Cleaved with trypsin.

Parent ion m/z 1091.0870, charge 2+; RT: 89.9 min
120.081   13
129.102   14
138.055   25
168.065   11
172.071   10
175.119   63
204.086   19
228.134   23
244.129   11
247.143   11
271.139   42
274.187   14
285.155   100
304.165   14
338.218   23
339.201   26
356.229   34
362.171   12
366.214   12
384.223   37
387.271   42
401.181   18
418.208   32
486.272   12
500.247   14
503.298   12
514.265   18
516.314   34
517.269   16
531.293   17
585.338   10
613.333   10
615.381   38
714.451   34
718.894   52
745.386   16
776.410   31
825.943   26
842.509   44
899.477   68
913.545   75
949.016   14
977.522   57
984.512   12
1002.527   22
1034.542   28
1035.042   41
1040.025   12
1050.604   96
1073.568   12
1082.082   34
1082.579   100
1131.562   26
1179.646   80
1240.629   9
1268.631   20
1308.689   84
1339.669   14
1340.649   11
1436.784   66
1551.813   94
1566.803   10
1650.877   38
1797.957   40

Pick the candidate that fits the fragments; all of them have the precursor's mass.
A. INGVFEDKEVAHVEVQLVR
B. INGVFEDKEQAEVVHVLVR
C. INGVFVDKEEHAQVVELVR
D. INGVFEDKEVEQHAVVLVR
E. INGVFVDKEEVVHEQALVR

C
Looking at matched b and y ions, we get 18 for A, 14 for B, 31 for C, 16 for D and 24 for E.

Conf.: 99%
Fragment matches: 175.119 y1 | 274.187 y2 | 387.271 y3 | 516.314 y4 | 615.381 y5 | 714.451 y6 | 842.509 y7 | 913.545 y8 | 1050.604 y9 | 1179.646 y10 | 1308.689 y11 | 1436.784 y12 | 718.894 y12^2 | 1551.813 y13 | 776.410 y13^2 | 1650.877 y14 | 825.943 y14^2 | 1797.957 y15 | 899.477 y15^2 | 949.016 y16^2 | 977.522 y17^2 | 1034.542 y18^2 | 228.134 b2 | 285.155 b3 | 384.223 b4 | 531.293 b5 | 745.386 b7 | 1002.527 b9 | 1131.562 b10 | 1268.631 b11 | 1339.669 b12 | 366.214 b4-18 | 514.265 b5-17 | 613.333 b6-17 | 984.512 b9-18 | 356.229 a4 | 503.298 a5 | 1240.629 a11 | 1082.082 parent-18^2 | 1082.579 parent-17^2 | 172.071 int(NG) | 244.129 int(DK) | 247.143 int(VF) | 271.139 int(NGV) | 304.165 int(GVF) | 362.171 int(FVD) | 418.208 int(NGVF) | 120.081 immonium F | 1035.042 y18^2 M+1